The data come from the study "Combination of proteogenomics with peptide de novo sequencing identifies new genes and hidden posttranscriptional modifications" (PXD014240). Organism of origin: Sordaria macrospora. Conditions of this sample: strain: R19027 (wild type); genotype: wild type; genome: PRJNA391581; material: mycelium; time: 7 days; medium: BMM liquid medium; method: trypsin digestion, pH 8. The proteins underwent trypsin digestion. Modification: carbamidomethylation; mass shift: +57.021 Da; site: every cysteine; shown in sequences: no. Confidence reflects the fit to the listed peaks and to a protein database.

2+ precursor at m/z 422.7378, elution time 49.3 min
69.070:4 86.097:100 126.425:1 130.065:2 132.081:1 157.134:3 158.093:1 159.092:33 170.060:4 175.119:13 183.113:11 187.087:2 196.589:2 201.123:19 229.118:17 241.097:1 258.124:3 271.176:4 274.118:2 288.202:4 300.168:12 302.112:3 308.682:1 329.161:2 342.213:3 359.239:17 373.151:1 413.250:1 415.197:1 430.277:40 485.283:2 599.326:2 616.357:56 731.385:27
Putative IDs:
1) IDWAALR, almost certain
Modified residues: none
Share of listed intensity explained: 91%
From protein: Multifunctional methyltransferase subunit trm112 (SMACR_07539, A0A8S8ZYE2)
Order taken from the database: none
Explained peaks: 86.10 is imm L/I, 158.09 is y_1-NH3, 159.09 is imm W, 175.12 is y_1, 201.12 is a_2, 229.12 is b_2, 258.12 is internal WA, 271.18 is y_2-NH3, 274.12 is internal DW-CO, 288.20 is y_2, 300.17 is y_5-NH3++, 302.11 is internal DW, 308.68 is y_5++, 329.16 is internal WAA, 342.21 is y_3-NH3, 359.24 is y_3, 373.15 is internal DWA, 413.25 is y_4-NH3, 415.20 is b_3, 430.28 is y_4, 599.33 is y_5-NH3, 616.36 is y_5, 731.39 is y_6